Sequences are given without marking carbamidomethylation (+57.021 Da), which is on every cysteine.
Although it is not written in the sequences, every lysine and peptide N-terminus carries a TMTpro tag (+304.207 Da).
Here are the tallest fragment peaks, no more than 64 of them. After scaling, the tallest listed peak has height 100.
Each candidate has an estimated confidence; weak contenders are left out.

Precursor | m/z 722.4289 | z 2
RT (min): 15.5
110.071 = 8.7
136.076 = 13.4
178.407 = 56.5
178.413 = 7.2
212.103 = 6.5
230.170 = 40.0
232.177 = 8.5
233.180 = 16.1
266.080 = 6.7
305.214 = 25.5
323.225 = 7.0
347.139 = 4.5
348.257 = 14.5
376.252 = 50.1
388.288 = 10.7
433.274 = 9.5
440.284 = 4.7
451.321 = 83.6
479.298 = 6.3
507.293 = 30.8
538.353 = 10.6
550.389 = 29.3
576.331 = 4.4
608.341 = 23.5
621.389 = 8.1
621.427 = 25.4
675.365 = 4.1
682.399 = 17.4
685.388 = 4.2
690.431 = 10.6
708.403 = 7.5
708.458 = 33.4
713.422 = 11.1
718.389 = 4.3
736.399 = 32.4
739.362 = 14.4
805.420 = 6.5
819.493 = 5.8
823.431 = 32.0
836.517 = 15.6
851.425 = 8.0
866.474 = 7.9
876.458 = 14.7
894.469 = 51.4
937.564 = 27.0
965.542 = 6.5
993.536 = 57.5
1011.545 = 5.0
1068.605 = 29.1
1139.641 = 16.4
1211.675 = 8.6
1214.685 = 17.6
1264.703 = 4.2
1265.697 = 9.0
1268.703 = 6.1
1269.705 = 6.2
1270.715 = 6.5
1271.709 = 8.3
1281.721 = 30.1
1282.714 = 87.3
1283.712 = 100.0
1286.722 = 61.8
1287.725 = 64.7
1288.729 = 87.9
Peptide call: AMTQSAVK
Confidence: high, 99%
Modifications: only the fixed ones
Formula: C50[13C]14H112N12[15N]4O18S
Monoisotopic mass: 1442.8412 Da
Mass error: +1.4 ppm
Bonds covered: 7 of 7
Protein: Muscleblind-like protein 1 (MBNL1, Q9NR56)
Location: 268-275
Species: Homo sapiens
Measured neutral mass: 1442.843 Da
Stretches of unproven order: none
Fragment ions: 305.214 cleaved tag | 348.257 a1 | 376.252 b1 | 451.321 y1 | 479.298 a2 | 507.293 b2 | 550.389 y2 | 608.341 b3 | 621.427 y3 | 708.403 a4 | 708.458 y4 | 713.422 prec-H2O 2+ | 718.389 b4-H2O | 736.399 b4 | 805.420 b5-H2O | 819.493 y5-NH3 | 823.431 b5 | 836.517 y5 | 866.474 a6 | 876.458 b6-H2O | 894.469 b6 | 937.564 y6 | 965.542 a7 | 993.536 b7 | 1068.605 y7

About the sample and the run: The sample was prepared from Homo sapiens. The sample: strain: HCT116; material: cell lysate; extract: soluble fraction after 48-58 °C heat gradient; multiplexed treatments: water control, O-acetyl-ADP-ribose, ADP-ribose, nicotinamide, NAD, AMP (1 mM each). The sample was digested using trypsin. Tandem mass spectra were obtained on Orbitrap Fusion Lumos by means of HCD fragmentation.